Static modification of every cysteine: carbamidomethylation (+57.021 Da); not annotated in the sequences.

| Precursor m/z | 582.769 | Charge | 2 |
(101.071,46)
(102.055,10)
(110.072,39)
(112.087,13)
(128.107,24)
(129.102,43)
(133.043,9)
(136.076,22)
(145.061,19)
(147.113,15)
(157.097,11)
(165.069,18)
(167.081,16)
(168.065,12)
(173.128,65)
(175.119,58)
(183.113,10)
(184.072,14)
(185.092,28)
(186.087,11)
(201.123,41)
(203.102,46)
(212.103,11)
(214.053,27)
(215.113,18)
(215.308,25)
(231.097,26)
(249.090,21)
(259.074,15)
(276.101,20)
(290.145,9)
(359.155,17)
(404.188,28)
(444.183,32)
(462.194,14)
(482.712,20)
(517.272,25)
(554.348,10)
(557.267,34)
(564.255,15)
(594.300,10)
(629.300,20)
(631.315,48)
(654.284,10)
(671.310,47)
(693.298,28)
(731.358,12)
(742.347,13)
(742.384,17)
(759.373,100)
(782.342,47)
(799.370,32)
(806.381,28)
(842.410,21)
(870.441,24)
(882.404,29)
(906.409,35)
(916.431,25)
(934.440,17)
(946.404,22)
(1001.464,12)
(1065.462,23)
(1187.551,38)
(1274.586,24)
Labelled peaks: 175.119 = y1 +R, 564.255 = y4 +M[Oxidation]QN, 693.298 = y5 +E, 806.381 = y6 +L, 934.440 = y7 +Q, 231.097 = b2 +TE, 359.155 = b3 +Q, 629.300 = y5-CH4SO, 742.384 = y6-CH4SO, 870.441 = y7-CH4SO, 916.431 = y7-H2O, 203.102 = a2, 101.071 = Imm-Q, 102.055 = Imm-E, 112.087 = Imm-R-NH3
Best match: TEQLEM[Oxidation]QNR (0.99)
Molecular formula: C45H77N15O19S | Theoretical neutral mass: 1163.5241 Da | Explained intensity: 24% | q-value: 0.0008

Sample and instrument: Taxonomy: Nicotiana benthamiana. The sample: material: leaf; extract: streptavidin-enriched biotinylated proteins; treatment: biotin labelling; method: Q Exactive HF, top7; pooled peak list. Protease used: trypsin. Charge deconvolution was applied to those fragments whose charge was readable.